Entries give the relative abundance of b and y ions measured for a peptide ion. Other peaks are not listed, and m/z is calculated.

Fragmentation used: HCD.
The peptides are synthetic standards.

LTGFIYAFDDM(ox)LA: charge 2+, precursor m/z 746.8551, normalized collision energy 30
203.139 (int. 81) y2
215.139 (int. 51) b2
272.160 (int. 16) b3
350.174 (int. 23) y3
419.229 (int. 100) b4
465.201 (int. 13) y4
532.313 (int. 53) b5
580.228 (int. 7) y5
695.376 (int. 27) b6
727.297 (int. 19) y6
766.413 (int. 29) b7
798.334 (int. 14) y7
913.482 (int. 15) b8
961.397 (int. 14) y8
1028.509 (int. 6) b9
1143.536 (int. 77) b10
1290.571 (int. 22) b11

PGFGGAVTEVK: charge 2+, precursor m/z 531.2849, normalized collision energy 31
147.113 (int. 16) y1
155.081 (int. 64) b2
246.181 (int. 29) y2
302.150 (int. 20) b3
359.171 (int. 7) b4
375.224 (int. 5) y3
416.193 (int. 2) b5
454.248 (int. 4) y9++
476.271 (int. 18) y4
487.230 (int. 11) b6
575.340 (int. 9) y5
586.298 (int. 11) b7
646.377 (int. 7) y6
687.346 (int. 4) b8
703.398 (int. 20) y7
760.420 (int. 67) y8
816.389 (int. 22) b9
907.488 (int. 55) y9
915.457 (int. 7) b10
964.510 (int. 100) y10

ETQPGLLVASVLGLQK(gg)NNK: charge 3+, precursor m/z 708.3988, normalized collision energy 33
147.113 (int. 5) y1
231.098 (int. 8) b2
261.156 (int. 8) y2
359.156 (int. 7) b3
375.199 (int. 12) y3
429.743 (int. 2) y6++
458.254 (int. 5) y7++
514.796 (int. 9) y8++
564.330 (int. 2) y9++
607.846 (int. 2) y10++
617.337 (int. 24) y4
626.314 (int. 4) b6
643.365 (int. 7) y11++
692.899 (int. 9) y12++
739.398 (int. 7) b7
745.395 (int. 26) y5
749.441 (int. 7) y13++
834.494 (int. 5) y15++
838.467 (int. 3) b8
858.479 (int. 18) y6
874.999 (int. 6) b16++
883.020 (int. 55) y16++
915.501 (int. 100) y7
996.536 (int. 2) b10
1028.585 (int. 61) y8
1127.653 (int. 16) y9
1214.685 (int. 35) y10
1285.722 (int. 44) y11
1384.791 (int. 18) y12
1497.875 (int. 5) y13

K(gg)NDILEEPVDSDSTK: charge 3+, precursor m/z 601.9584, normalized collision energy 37
147.113 (int. 14) y1
248.160 (int. 14) y2
335.193 (int. 29) y3
357.188 (int. 11) b2
424.703 (int. 32) y8++
450.219 (int. 13) y4
472.215 (int. 26) b3
537.251 (int. 42) y5
585.299 (int. 53) b4
652.278 (int. 100) y6
698.383 (int. 28) b5
751.347 (int. 54) y7
827.426 (int. 19) b6
848.400 (int. 89) y8
956.468 (int. 10) b7
977.442 (int. 7) y9
1106.485 (int. 3) y10